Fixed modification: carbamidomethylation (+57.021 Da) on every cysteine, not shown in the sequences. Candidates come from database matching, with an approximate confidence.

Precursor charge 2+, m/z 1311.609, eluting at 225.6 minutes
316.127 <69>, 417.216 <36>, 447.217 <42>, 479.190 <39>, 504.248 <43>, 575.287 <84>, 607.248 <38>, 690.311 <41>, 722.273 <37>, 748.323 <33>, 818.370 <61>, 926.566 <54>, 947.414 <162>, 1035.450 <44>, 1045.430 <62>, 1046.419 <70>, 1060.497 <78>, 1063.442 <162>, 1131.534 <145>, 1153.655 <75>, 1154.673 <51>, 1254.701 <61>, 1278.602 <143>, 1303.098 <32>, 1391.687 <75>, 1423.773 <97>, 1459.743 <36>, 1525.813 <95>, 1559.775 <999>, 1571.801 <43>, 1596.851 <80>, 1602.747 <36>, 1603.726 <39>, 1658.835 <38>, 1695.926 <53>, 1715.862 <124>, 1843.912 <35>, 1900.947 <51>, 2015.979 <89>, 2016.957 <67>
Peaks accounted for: 316.127 b2, 417.216 y4, 479.190 b3, 504.248 y5, 575.287 y6, 607.248 b4, 690.311 y7, 722.273 b5, 818.370 y8, 947.414 y9, 1035.450 a9, 1045.430 b9-H2O, 1046.419 b9-NH3, 1060.497 y10, 1063.442 b9, 1131.534 y11, 1278.602 y12, 1303.098 precursor-NH3++, 1391.687 y13, 1559.775 y15, 1658.835 y16, 1715.862 y17, 1843.912 y18, 1900.947 y19, 2015.979 y20
Rank 1: WEYQN[Deamidated]GQGVPALFAIEQDASGNAR (prob. 99%)
Modified residues: deamidation on N5
Formula: C115H168N32O39
Theoretical neutral mass: 2621.2146 Da
Intensity explained: 76%
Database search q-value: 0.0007
Order not fixed by the main ion series: W1-E2, P10-A11, G21-R24

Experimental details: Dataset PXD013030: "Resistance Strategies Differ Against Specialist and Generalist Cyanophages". Protease used: trypsin. Fragmentation was carried out by HCD, with Q Exactive as the instrument.